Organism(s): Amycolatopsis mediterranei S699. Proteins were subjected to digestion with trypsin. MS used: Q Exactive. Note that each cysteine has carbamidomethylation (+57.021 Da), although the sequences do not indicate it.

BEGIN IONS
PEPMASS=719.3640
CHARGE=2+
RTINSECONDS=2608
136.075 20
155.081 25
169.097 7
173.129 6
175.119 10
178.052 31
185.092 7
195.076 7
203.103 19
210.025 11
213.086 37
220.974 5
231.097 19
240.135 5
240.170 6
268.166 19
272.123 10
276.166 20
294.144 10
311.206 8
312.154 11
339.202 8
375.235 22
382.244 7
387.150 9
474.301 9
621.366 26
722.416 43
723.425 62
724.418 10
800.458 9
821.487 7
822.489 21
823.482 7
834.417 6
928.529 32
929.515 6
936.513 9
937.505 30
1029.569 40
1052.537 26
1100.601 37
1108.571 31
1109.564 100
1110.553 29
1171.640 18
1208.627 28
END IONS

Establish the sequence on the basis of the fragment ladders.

The precursor ion at m/z 719.3640 carries charge 2+, so its neutral mass is 1436.713 Da.

Start at 19.018 (water plus a proton) and follow the y series from the C-terminus:
y1 175.119: +156.101 = R
y2 276.166: +101.047 = T
y3 375.235: +99.069 = V
y4 474.301: +99.066 = V
y5 621.366: +147.065 = F
y6 722.416: +101.050 = T
y7 821.487: +99.071 = V
y8 936.513: +115.026 = D
y10 1108.571: +172.058 = a gap consistent with D + G
MH+ minus the last y ion: 329.15 = a gap that this step does not resolve

That gives [gap 329.15][gap 172.058]DVTFVVTR; these steps do not settle the rest.

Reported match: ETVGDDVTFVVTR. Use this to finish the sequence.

ETV accounts for the 329.15 gap (calc. 329.159).
GD accounts for the 172.058 gap (calc. 172.048).
Its calculated mass is 1436.715 Da, and the precursor gives 1436.713.

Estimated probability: 99%
Fragment annotation: y6 = 722.416, b2-H2O = 213.086, y10 = 1108.571, y5 = 621.366, y3 = 375.235, y2 = 276.166, b2 = 231.097, a2 = 203.103, b3-H2O = 312.154, int(VGD) = 272.123, y1 = 175.119, y8 = 936.513, int(VGDD) = 387.150, y4 = 474.301, y7 = 821.487